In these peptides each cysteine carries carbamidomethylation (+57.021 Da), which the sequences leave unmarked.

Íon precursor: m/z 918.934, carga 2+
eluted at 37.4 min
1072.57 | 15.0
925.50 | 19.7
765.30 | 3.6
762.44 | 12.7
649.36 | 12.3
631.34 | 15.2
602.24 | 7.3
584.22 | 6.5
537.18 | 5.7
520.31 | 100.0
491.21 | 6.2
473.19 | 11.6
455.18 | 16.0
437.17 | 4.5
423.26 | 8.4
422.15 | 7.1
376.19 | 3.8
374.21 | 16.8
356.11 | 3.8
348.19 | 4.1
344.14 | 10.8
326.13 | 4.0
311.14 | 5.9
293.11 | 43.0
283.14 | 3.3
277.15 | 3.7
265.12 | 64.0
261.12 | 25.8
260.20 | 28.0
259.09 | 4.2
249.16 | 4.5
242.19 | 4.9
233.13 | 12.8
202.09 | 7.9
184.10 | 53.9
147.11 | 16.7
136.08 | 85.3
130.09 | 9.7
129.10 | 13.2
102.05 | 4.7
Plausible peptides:
- YEEDK[Succinyl]FYLEPYLK - almost certain
Mods: succinylation on K5 | Matched intensity: 87% | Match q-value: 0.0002 | Taxon: Mus musculus | Neutral mass: 1835.853 Da
Peak annotations:
  102.05 immonium E
  129.10 y(1)-H2O
  130.09 y(1)-NH3
  136.08 immonium Y
  147.11 y(1)
  233.13 internal PY-CO
  242.19 y(2)-H2O
  249.16 internal YL-CO
  259.09 internal EE
  260.20 y(2)
  261.12 internal PY
  265.12 a(2)
  277.15 internal YL
  283.14 internal FY-CO
  293.11 b(2)
  311.14 internal FY
  344.14 internal DK[Succinyl]
  348.19 internal K[Succinyl]F-CO
  374.21 internal PYL
  376.19 internal K[Succinyl]F
  422.15 b(3)
  423.26 y(3)
  455.18 internal EDK[Succinyl]-H2O
  473.19 internal EDK[Succinyl]
  491.21 internal DK[Succinyl]F
  520.31 y(4)
  537.18 b(4)
  631.34 y(5)-H2O
  649.36 y(5)
  762.44 y(6)
  925.50 y(7)
  1072.57 y(8)

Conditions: The sample was sourced from Mus musculus. Recorded for this sample: strain: C57BL/6; material: brain tissue; treatment: sham (saline injection); time: 3 days after surgery; extract: succinyllysine-enriched peptides. The digesting enzyme was trypsin. Run on Q Exactive HF, fragmented with HCD.